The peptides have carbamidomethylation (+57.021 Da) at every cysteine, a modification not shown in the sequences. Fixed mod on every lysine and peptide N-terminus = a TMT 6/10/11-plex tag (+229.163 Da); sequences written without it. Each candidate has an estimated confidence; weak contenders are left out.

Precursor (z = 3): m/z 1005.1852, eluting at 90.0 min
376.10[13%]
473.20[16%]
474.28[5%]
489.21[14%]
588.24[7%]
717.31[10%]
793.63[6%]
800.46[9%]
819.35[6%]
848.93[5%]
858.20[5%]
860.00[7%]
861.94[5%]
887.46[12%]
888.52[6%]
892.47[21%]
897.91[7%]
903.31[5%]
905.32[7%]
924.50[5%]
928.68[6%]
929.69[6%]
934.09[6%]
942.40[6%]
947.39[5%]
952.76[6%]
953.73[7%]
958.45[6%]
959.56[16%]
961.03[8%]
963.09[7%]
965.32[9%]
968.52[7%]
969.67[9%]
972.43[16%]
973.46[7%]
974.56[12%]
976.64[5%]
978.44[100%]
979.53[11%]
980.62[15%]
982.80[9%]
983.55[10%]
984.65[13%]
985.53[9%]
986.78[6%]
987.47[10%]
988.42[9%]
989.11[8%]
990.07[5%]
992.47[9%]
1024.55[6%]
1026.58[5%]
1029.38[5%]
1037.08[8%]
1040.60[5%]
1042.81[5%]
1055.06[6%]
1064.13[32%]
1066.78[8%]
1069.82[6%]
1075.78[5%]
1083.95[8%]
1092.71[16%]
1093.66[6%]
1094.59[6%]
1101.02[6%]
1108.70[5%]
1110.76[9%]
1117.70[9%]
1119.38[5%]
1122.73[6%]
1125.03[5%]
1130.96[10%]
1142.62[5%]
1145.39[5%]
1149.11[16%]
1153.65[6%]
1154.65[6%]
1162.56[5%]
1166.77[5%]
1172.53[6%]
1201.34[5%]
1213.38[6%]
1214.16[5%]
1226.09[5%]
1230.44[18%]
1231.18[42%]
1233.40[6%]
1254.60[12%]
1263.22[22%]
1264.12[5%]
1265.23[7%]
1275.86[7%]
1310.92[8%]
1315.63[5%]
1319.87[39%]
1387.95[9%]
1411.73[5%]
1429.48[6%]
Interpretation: SFDSIISSNCTEELENAGIEVLK (90%)
Mods: only the fixed ones | Molecular formula: C124[13C]8H215N29[15N]2O46S | Monoisotopic mass: 3012.5367 Da | Explained intensity: 23% | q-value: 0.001 | Neutral mass: 3012.534 Da | Order not fixed by the main ion series: S1-I6, N9-N16
Annotation:
- y1, 376.10
- y2, 489.21
- y3, 588.24
- y4, 717.31
- y6, 887.46
- y6 isotope, 888.52
- b6, 892.47
- y7, 958.45
- y15^2, 974.56
- b17^2, 1064.13
- b18^2, 1092.71
- b19^2, 1149.11
- b21^2, 1263.22
- b22^2, 1319.87

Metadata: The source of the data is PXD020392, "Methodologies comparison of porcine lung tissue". Sample from Sus scrofa domesticus. Recorded for this sample: material: lung tissue; tmt mix: control and hydrogen sulfide inhalation lung samples; fraction: fraction 4. Digest: trypsin. MS2 spectra: CID, acquired on Orbitrap Fusion Lumos. Low-resolution MS/MS; allow 0.5 m/z on fragment masses.